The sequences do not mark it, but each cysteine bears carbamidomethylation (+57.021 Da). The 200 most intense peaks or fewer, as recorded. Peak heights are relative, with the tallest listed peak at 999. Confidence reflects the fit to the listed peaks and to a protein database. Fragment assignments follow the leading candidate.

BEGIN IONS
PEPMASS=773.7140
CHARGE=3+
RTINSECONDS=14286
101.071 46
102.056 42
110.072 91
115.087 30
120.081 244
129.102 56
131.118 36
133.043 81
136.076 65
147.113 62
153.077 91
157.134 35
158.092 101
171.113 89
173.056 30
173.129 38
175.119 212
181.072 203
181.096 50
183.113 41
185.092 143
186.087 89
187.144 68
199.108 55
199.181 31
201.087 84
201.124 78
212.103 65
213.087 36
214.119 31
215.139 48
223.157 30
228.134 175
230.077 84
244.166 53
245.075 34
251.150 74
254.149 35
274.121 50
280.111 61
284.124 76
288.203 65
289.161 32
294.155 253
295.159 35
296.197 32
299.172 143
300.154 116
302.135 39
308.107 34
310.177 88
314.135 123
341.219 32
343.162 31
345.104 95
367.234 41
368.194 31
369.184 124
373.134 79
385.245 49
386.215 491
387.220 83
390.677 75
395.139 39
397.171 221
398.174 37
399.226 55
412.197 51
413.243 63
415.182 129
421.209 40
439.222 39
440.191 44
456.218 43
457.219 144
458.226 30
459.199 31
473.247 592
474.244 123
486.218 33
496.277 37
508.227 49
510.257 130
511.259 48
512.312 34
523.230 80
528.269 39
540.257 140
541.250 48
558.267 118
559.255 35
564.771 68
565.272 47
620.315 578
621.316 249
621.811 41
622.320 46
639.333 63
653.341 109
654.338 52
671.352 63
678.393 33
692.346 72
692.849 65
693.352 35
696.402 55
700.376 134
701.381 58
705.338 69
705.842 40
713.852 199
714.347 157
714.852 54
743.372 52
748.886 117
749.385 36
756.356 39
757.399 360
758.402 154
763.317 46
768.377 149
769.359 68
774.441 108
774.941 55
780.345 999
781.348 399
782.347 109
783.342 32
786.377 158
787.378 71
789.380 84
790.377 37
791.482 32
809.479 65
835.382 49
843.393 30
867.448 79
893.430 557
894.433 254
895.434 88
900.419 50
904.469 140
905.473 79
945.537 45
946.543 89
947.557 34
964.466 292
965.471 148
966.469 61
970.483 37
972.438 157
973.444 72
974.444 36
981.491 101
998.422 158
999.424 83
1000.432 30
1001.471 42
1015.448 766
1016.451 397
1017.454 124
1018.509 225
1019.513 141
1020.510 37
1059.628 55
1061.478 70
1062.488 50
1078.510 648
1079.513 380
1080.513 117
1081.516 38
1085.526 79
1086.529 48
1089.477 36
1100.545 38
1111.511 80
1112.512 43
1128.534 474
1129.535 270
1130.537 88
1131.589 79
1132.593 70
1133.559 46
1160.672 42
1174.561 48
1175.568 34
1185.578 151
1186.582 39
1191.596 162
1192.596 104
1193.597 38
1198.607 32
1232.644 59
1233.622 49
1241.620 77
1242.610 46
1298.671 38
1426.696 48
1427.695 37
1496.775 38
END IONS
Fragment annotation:
mz,ion
110.072,immonium H
120.081,immonium F
133.043,immonium C(cam)
136.076,immonium Y
153.077,a1
158.092,y1-NH3
173.056,internal-DG
175.119,y1
181.072,b1
185.092,internal-SP
186.087,internal-NA
187.144,internal-TL-CO
212.103,internal-PN
215.139,internal-TL
228.134,internal-IN
230.077,internal-DGG
274.121,internal-LC
280.111,internal-CF-CO
289.161,y2
294.155,b2
295.159,b2 13C
299.172,internal-INA
308.107,internal-CF
341.219,internal-IIN
343.162,internal-LDGG
345.104,internal-DGGD
369.184,y3-NH3
386.215,y3
387.220,y3 13C
390.677,y6²⁺
395.139,internal-CFS
399.226,internal-GDII
456.218,y4-NH3
457.219,b3
458.226,b3 13C
459.199,internal-NALC
473.247,y4
508.227,b9²⁺
540.257,b4-H2O
558.267,b4
564.771,b10²⁺
565.272,b10²⁺ 13C
620.315,y5
621.316,y5 13C
622.320,y5 13C2
653.341,b5-H2O
671.352,b5
705.338,b13-NH3²⁺
705.842,b13-NH3²⁺ 13C
713.852,b13²⁺
763.317,y6-NH3
780.345,y6
781.348,y6 13C
782.347,y6 13C2
786.377,b6
787.378,b6 13C
843.393,b7
893.430,y7
894.433,y7 13C
895.434,y7 13C2
900.419,b8
964.466,y8
965.471,y8 13C
966.469,y8 13C2
1015.448,b9
1016.451,b9 13C
1017.454,b9 13C2
1061.478,y9-NH3
1062.488,y9-NH3 13C
1078.510,y9
1079.513,y9 13C
1080.513,y9 13C2
1081.516,y9 13C3
1128.534,b10
1129.535,b10 13C
1130.537,b10 13C2
1174.561,y10-NH3
1175.568,y10-NH3 13C
1191.596,y10
1192.596,y10 13C
1193.597,y10 13C2
1241.620,b11
1426.696,b13
1427.695,b13 13C
Putative peptide: (+43.01)-HLYTLDGGDIINALCFSPNR (confidence 99%)
Calculated mass: 2318.1114 Da
Intensity explained: 63%
Cleavages seen: 19 of 19
Source protein: Small ribosomal subunit protein RACK1 (RACK1, P63244)
Protein's organism: Homo sapiens
Observed mass: 2318.120 Da
Residues whose order the peaks leave open: none

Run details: The sample was taken from Homo sapiens. Recorded for this sample: material: cell line; strain: SNU119. Protease for the digest: trypsin. Acquired with HCD fragmentation.